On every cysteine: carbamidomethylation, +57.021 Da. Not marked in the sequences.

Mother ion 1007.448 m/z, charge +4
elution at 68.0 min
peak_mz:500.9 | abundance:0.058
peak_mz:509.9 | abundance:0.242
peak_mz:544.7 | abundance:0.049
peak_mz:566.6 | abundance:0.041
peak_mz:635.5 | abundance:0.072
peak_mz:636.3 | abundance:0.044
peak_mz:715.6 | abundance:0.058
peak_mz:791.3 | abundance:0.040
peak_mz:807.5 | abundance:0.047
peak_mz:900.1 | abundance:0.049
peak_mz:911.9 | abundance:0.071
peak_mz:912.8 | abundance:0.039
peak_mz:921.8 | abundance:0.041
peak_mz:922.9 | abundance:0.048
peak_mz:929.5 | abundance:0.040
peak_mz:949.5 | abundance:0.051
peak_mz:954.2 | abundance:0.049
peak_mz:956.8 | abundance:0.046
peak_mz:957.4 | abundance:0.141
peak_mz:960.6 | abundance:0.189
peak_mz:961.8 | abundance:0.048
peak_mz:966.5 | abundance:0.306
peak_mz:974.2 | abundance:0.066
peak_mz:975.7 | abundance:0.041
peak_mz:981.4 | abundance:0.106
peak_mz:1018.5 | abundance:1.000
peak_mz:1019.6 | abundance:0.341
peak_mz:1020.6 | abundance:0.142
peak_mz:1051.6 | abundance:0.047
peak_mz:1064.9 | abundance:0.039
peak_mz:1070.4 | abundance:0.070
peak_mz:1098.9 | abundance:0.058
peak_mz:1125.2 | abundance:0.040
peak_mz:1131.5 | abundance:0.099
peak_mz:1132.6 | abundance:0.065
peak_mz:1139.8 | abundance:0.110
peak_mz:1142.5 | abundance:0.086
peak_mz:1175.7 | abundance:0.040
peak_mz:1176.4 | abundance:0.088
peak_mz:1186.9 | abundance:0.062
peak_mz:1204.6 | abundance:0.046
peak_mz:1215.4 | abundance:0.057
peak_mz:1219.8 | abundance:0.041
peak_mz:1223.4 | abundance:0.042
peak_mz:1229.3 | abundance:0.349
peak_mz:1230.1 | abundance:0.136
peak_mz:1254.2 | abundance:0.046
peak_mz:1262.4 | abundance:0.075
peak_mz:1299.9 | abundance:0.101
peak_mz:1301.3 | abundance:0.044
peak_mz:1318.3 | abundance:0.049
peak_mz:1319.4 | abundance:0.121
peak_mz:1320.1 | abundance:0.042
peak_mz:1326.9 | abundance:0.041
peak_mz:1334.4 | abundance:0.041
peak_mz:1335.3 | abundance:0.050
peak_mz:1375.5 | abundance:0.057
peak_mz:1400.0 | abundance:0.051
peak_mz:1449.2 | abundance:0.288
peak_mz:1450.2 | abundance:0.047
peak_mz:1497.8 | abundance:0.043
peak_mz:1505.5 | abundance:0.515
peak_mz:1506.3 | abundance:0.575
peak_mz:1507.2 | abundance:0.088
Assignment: GDAVCTESGWRPLPSCEEKSCDNPYIPNGDYSPLR - good, 90%
Molecular formula: C170H256N48O60S3
Calculated mass: 4025.7619 Da
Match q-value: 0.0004
Protein: Complement factor H (CFH, P08603)
Residues: 247-281
Protein's organism: Homo sapiens
Ion assignments:
509.9  y9^2+
635.5  y5
966.5  b25^3+
1018.5  y9
1019.6  y9 isotope
1131.5  y10
1132.6  y10 isotope
1229.3  y31^3+
1299.9  y22^2+
1505.5  b26^2+ or y13

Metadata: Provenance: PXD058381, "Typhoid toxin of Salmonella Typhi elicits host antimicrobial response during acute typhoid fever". The sample is from Homo sapiens. Proteins were subjected to digestion with trypsin. Precursors were fragmented using CID; instrument: LTQ Orbitrap Elite. Fragment m/z values are accurate only to about 0.5.